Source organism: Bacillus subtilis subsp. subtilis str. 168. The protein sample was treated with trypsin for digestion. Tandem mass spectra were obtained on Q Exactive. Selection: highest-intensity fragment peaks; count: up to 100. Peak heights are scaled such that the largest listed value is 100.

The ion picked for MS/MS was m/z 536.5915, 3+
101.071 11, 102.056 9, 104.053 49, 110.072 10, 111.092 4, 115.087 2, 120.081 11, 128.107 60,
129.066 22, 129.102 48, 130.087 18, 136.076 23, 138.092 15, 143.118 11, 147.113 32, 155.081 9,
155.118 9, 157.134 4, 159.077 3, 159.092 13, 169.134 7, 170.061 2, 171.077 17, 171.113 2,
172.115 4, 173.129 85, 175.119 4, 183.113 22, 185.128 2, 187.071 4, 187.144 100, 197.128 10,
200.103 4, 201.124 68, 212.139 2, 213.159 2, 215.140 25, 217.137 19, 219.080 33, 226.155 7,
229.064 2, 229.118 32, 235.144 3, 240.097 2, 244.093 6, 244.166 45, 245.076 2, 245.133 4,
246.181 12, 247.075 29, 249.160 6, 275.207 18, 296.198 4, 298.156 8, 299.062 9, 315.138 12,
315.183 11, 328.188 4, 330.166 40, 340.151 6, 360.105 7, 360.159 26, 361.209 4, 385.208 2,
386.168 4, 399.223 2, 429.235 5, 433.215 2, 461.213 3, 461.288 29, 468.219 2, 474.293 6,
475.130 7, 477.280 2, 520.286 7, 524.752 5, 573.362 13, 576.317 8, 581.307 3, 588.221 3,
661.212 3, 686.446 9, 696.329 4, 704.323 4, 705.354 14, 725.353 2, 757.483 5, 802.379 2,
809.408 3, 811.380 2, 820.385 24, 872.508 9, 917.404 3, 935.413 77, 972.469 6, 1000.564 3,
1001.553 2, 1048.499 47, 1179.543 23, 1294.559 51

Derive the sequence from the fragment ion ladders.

Precursor (3+) at m/z 536.5915: neutral mass 1606.753 Da.

y series, C-terminal end first, starting from the mass of water plus a proton (19.018):
y1 147.113: +128.095 = K
y2 275.207: +128.094 = K
y3 461.288: +186.081 = W
y4 576.317: +115.029 = D
y5 705.354: +129.037 = E
y6 820.385: +115.031 = D
y7 935.413: +115.028 = D
y8 1048.499: +113.086 = L/I
y9 1179.543: +131.044 = M
y10 1294.559: +115.016 = D
The gap from the last y ion to the whole peptide (MH+) is 313.20, which corresponds to residues left unassigned

b series read N-terminus first; origin at a proton (1.007):
b2 201.124: +200.117 = maybe L/I + S, or T + V; order not shown
b4 429.235: +228.111 = maybe D + L/I, or E + V, or M + P; order not shown

Across the two ladders, b 201.124 to the complement of y 1294.559: 113.08 = L/I

Reading, N- to C-terminus: <200.117>LDMLDDEDWKK (unresolved stretches are given as masses). L stands for leucine or isoleucine, which have the same mass.

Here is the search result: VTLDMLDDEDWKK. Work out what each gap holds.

200.117 Da is VT, whose residues add up to 200.116.
The peptide's calculated mass is 1606.755 Da.

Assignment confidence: very high
Labelled peaks: 102.056 E immonium, 104.053 M immonium, 129.102 y1-H2O+, 130.087 y1-NH3+, 147.113 y1+, 159.092 W immonium, 173.129 a2+, 183.113 b2-H2O+, 187.144 internal TL-CO, 197.128 internal TL-H2O, 201.124 b2+, 215.140 internal TL, 217.137 internal ML-CO, 219.080 internal DM-CO, 229.118 internal LD, 245.076 internal DE, 245.133 internal ML, 247.075 internal DM, 275.207 y2+, 296.198 b3-H2O+, 315.183 internal WK, 330.166 internal TLD, 360.105 internal DDE, 360.159 internal LDM, 429.235 b4+, 461.288 y3+, 475.130 internal DDED, 524.752 y8++, 576.317 y4+, 704.323 y11++, 705.354 y5+, 802.379 y6-H2O+, 820.385 y6+, 917.404 y7-H2O+, 935.413 y7+, 1048.499 y8+, 1179.543 y9+, 1294.559 y10+